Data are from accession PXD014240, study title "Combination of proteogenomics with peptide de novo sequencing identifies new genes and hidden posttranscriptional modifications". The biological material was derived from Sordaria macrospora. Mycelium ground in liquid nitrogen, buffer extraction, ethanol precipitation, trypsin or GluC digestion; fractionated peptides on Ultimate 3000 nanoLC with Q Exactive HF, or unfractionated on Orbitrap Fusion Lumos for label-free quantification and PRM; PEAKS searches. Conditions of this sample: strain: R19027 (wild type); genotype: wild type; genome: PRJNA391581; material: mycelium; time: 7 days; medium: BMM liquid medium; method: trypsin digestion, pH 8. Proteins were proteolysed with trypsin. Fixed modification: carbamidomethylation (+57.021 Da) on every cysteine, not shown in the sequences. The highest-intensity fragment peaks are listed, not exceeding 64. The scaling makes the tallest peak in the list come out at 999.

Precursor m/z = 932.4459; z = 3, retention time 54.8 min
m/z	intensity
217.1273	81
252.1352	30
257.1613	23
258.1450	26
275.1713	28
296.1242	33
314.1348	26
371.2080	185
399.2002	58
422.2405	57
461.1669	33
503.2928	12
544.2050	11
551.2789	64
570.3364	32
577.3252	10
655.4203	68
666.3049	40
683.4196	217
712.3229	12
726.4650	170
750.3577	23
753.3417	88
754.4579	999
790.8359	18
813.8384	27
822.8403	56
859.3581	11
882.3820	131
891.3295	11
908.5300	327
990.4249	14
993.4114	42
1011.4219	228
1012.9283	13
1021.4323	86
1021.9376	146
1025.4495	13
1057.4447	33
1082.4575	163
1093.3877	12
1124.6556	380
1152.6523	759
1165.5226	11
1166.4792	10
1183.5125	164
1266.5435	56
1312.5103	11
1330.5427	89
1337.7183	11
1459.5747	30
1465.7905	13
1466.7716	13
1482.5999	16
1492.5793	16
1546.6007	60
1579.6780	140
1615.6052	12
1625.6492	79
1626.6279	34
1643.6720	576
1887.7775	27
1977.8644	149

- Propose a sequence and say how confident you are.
  IRVNSIAPGPFPSEM[+15.9949]TAEESDEFQK
Confidence in the match: very high, 99%
Competing matches: none found

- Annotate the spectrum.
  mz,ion
275.1713,y2 +QK
422.2405,y3 +F
551.2789,y4 +E
666.3049,y5 +D
753.3417,y6 +S
882.3820,y7 +E
1011.4219,y8 +E
1082.4575,y9 +A
1183.5125,y10 +T
1330.5427,y11 +M[+15.9949]
1459.5747,y12 +E
1546.6007,y13 +S
1643.6720,y14 +P
1887.7775,y16 +PF
1021.4323,y18^2+ +PG
570.3364,b5
683.4196,b6 +I
754.4579,b7 +A
908.5300,b9 +PG
503.2928,b10^2+ +P
1152.6523,b11 +F
1465.7905,b14 +PSE
257.1613,y2-H2O
258.1450,y2-NH3
993.4114,y8-H2O
1166.4792,y10-NH3
1266.5435,y11-CH4SO
1312.5103,y11-H2O
1579.6780,y14-CH4SO
1625.6492,y14-H2O
1626.6279,y14-NH3
813.8384,y14-NH3^2+
1977.8644,y18-CH4SO
1012.9283,y18-NH3^2+
655.4203,a6
726.4650,a7
1124.6556,a11
252.1352,int PGP
296.1242,int PSE-H2O
314.1348,int PSE
399.2002,int PGPF
461.1669,int PSEM[+15.9949]
1021.9376,y18^2+ M+1